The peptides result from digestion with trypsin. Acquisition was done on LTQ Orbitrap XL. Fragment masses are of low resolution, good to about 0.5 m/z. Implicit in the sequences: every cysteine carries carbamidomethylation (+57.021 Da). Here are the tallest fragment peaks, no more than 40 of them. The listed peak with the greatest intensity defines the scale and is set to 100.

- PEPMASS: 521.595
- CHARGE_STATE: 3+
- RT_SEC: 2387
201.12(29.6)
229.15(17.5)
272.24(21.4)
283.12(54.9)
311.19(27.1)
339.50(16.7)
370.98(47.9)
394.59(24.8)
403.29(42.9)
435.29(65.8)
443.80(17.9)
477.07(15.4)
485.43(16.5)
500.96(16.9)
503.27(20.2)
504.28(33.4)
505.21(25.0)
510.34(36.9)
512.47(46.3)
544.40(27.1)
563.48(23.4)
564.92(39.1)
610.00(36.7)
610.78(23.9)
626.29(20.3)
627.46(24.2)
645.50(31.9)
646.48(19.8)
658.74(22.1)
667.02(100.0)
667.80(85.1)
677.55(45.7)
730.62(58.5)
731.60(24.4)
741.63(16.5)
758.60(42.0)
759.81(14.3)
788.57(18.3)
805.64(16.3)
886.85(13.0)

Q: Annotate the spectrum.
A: 272.24: y2, 339.50: y5++, 370.98: b7-H2O++, 403.29: y6++, 435.29: y3, 443.80: b8++, 500.96: b9++, 510.34: y8++, 544.40: b5, 563.48: y4, 564.92: b10++, 627.46: b6-H2O, 645.50: b6, 677.55: y5, 758.60: b7, 788.57: y6-NH3, 805.64: y6

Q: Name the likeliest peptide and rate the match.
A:
* APNNFTIQNQYPR | 99%

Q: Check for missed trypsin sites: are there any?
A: Missed sites: 0.